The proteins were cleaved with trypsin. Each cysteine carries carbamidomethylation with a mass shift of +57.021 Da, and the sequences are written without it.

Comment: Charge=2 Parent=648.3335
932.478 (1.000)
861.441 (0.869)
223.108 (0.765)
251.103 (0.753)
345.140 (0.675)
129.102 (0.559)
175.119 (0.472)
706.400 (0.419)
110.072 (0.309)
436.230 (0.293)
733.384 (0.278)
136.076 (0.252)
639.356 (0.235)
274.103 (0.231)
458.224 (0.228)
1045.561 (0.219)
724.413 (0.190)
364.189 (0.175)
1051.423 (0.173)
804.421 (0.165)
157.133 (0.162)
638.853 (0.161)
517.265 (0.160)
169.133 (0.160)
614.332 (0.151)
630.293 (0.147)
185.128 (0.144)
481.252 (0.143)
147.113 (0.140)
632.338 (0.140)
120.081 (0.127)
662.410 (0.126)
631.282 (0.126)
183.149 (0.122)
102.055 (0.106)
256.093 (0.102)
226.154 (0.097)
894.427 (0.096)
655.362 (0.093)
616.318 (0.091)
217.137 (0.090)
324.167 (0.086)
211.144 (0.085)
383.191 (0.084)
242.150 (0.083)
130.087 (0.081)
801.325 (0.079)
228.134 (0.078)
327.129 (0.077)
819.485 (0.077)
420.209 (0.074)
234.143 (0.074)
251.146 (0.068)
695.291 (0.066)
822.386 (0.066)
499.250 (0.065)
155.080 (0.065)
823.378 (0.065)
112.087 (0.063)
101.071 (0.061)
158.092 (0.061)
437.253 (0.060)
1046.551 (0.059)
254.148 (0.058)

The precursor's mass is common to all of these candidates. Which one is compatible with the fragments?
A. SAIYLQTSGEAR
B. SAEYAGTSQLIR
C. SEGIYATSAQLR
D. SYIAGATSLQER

D fits best. Count the b and y ions that match: 2 for A, 1 for B, 2 for C and 9 for D.

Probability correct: 99%
Annotated peaks:
175.119: y1
632.338: y5
733.384: y6
804.421: y7
861.441: y8
932.478: y9
1045.561: y10
251.103: b2
364.189: b3
158.092: y1-NH3
614.332: y5-H2O
458.224: y9-NH3²⁺
223.108: a2
157.133: internal-IA-CO
185.128: internal-IA
242.150: internal-LQ
101.071: Imm-Q
102.055: Imm-E
112.087: Imm-R-NH3
136.076: Imm-Y